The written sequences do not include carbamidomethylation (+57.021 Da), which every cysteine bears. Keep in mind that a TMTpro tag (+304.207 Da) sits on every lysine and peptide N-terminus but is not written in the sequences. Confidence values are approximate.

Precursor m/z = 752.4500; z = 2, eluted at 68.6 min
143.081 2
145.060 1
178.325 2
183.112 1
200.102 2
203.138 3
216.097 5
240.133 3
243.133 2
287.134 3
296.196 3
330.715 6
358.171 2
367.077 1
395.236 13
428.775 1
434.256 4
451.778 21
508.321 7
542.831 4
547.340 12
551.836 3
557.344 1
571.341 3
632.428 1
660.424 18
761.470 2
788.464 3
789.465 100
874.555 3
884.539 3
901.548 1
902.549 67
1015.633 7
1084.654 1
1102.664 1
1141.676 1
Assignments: y2 +AL 203.138 | b1 +E 434.256 | b2 +L 547.340 | b3 +I 660.424 | b4 +E 789.465 | b5 +I 902.549 | b6 +I 1015.633 | b7 +S 1102.664 | b5-H2O 884.539 | b7-H2O 1084.654 | b8-H2O 1141.676 | a3 632.428 | a4 761.470 | a5 874.555 | int(AA) 143.081 | int(SG) 145.060 | int(GAA) 200.102 | int(SGA) 216.097 | int(IE) 243.133 | int(SGAA) 287.134
Best match: ELIEIISGAAAL - 99%
Formula: C62[13C]7H119N13[15N]2O21 | Calculated monoisotopic mass: 1502.8881 Da | Precursor error: -1.7 ppm | Bonds covered: 8 of 11 | Protein match: ATP synthase F(1) complex subunit gamma, mitochondrial (ATP5F1C, P36542) | Location: 286-297 | Organism: Homo sapiens | Neutral mass: 1502.885 Da

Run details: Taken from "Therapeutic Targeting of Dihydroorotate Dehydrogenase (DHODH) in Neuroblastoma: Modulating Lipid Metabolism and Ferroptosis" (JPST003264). The material is from Homo sapiens. The study tests whether the multi-kinase inhibitor Regorafenib acts through DHODH inhibition in neuroblastoma. Proteomes of SK-N-BE(2)C cells treated with Regorafenib or DMSO were compared with DHODH shRNA knockdown and LacZ control cells, three biological replicates each. All samples were multiplexed in one TMTpro 18-plex set and fractionated. Conditions of this sample: strain: SK-N-BE(2)C; material: cells; medium: DMEM with 10% fetal bovine serum; mixed conditions: Regorafenib vs DMSO vehicle, DHODH shRNA knockdown vs LacZ control; fraction: fraction 7. For digestion, trypsin was used. Setup: Orbitrap Fusion Lumos, HCD.